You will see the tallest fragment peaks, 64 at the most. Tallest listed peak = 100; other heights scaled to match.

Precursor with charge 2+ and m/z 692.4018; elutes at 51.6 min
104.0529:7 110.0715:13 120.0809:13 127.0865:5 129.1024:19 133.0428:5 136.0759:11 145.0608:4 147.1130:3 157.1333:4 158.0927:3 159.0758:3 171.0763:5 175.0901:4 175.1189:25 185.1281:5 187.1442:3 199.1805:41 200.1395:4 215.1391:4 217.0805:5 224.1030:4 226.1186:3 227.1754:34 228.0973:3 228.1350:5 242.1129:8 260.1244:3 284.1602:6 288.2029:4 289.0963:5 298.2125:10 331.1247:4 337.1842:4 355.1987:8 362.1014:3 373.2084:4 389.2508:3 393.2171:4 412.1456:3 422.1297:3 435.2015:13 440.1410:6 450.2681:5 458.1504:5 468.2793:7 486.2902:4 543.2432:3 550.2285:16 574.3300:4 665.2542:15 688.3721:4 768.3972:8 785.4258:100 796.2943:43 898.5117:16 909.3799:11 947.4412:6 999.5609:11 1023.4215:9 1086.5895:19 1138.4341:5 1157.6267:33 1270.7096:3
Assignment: ILASTLPNGQTLR (prob. 0.99)
Modifications: none; Chemical formula: C60H106N18O19; Matched intensity: 56%; Bond coverage: 11 of 12; Source protein: Integrin alpha-2 domain-containing protein (DPMN_058602, A0A9D4C2H5); Protein positions: 320-332; Organism: Dreissena polymorpha; Measured neutral mass: 1382.789 Da; Order taken from the database: G9-Q10
Ions assigned:
104.0529 7 none
110.0715 13 none
120.0809 13 none
127.0865 5 none
129.1024 19 none
133.0428 5 none
136.0759 11 none
145.0608 4 none
147.1130 3 none
157.1333 4 int LA-28
158.0927 3 y1-17
159.0758 3 int AS
171.0763 5 none
175.0901 4 none
175.1189 25 y1
185.1281 5 int LA
187.1442 3 int TL-28
199.1805 41 a2
200.1395 4 none
215.1391 4 int TL
217.0805 5 none
224.1030 4 none
226.1186 3 none
227.1754 34 b2
228.0973 3 none
228.1350 5 none
242.1129 8 int AST-18
260.1244 3 int AST
284.1602 6 none
288.2029 4 y2
289.0963 5 none
298.2125 10 b3
331.1247 4 none
337.1842 4 none
355.1987 8 none
362.1014 3 none
373.2084 4 int LAST
389.2508 3 y3
393.2171 4 y7^2+
412.1456 3 none
422.1297 3 none
435.2015 13 none
440.1410 6 none
450.2681 5 none
458.1504 5 none
468.2793 7 b5-18
486.2902 4 b5
543.2432 3 none
550.2285 16 none
574.3300 4 y5
665.2542 15 none
688.3721 4 y6
768.3972 8 y7-17
785.4258 100 y7
796.2943 43 none
898.5117 16 y8
909.3799 11 none
947.4412 6 none
999.5609 11 y9
1023.4215 9 none
1086.5895 19 y10
1138.4341 5 none
1157.6267 33 y11
1270.7096 3 y12
Looks chimeric with: GSTDNIMDDMER/2 at m/z 692.28, with b2 145.0608, y3 435.2015, y4 550.2285, y5 665.2542, y6 796.2943, y7 909.3799, y8 1023.4215

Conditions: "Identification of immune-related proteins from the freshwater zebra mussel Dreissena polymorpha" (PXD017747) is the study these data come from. The sample comes from Dreissena polymorpha. Protein digestion was performed with trypsin. These spectra were measured on Q Exactive HF.